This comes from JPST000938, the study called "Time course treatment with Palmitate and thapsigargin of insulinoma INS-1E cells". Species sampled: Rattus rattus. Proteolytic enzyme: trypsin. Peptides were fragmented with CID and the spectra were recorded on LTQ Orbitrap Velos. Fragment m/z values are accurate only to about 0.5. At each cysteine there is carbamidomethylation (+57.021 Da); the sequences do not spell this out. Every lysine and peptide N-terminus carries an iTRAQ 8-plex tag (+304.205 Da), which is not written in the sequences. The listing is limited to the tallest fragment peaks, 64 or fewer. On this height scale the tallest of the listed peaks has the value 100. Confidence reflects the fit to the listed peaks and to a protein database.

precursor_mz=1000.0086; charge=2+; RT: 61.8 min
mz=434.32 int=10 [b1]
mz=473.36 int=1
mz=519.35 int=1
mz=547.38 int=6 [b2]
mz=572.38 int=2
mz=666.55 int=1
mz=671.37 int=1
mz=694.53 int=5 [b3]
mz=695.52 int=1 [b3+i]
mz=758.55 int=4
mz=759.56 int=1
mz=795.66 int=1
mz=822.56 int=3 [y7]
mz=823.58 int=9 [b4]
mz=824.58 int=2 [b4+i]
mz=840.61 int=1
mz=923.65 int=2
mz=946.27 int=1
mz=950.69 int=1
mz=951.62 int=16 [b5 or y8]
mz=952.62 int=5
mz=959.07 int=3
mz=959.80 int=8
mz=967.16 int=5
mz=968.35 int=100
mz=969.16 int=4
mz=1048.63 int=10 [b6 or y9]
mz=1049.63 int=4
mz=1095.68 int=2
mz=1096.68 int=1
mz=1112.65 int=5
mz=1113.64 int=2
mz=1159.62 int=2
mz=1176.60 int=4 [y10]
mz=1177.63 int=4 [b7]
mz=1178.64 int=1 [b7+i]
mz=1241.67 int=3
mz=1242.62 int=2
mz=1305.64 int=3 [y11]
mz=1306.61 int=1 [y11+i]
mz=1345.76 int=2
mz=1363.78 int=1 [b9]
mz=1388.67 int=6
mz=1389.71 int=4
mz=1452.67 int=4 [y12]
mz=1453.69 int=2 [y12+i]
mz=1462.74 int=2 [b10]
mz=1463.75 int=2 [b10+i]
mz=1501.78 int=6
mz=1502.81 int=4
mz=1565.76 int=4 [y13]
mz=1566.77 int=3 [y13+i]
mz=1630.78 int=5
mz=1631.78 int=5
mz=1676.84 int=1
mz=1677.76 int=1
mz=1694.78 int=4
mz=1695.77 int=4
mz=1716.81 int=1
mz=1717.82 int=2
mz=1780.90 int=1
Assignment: EIFEQPESVVNTM(ox)R
Confidence: 99%
Close rivals: nothing close
Modifications: oxidation on M13 | Chemical formula: C79[13C]7H139N22[15N]O29S | Theoretical neutral mass: 1998.0035 Da | Matched intensity: 31% | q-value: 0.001